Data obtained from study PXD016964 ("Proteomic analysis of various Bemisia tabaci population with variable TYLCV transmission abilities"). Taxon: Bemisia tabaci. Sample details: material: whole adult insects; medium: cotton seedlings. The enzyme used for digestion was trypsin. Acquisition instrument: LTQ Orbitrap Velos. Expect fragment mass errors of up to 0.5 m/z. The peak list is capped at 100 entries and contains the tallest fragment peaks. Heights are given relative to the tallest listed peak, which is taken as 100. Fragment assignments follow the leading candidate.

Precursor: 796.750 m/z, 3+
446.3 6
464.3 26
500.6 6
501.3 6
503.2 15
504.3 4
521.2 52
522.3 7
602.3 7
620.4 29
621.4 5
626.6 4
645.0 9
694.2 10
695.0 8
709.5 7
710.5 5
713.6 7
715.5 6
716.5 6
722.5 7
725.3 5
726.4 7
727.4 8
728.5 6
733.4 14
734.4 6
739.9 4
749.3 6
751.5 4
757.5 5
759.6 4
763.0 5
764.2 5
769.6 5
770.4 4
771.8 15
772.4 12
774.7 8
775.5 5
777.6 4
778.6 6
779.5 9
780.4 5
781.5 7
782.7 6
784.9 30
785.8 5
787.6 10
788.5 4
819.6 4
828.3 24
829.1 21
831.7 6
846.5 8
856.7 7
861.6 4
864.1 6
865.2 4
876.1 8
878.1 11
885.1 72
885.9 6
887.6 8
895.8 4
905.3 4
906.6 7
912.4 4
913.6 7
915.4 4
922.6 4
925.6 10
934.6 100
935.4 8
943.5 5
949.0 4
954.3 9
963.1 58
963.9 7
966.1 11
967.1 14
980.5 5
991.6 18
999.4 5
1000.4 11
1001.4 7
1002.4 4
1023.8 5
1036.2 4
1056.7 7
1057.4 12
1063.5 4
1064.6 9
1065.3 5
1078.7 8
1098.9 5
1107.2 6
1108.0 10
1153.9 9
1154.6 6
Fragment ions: {"464.3": "y4+", "521.2": "y5+ +G", "620.4": "y6+ +V", "733.4": "y7+ +L", "846.5": "y8+ +L", "727.4": "b7+", "912.4": "b9+ +GK", "771.8": "b15++", "885.1": "b17++ +LL", "934.6": "b18++ +V", "963.1": "b19++ +G", "991.6": "b20++ +G", "1057.4": "b21++ +M", "1108.0": "b22++ +T", "503.2": "y5-H2O+", "925.6": "b18-H2O++", "954.3": "b19-H2O++", "828.3": "b16++ or y8-H2O+", "522.3": "y5+ M+1", "621.4": "y6+ M+1", "734.4": "y7+ M+1"}
Peptide matches:
1) AIQDAEVGKSDISEVLLVGGMTR 99%
Modified residues: none | Chemical formula: C101H174N28O36S | Calculated monoisotopic mass: 2387.2366 Da | Intensity explained: 48% | Cleavages seen: 10 of 22 | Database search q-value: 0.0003 | Order not fixed by the main ion series: A1-V7, G8-K9, S10-V15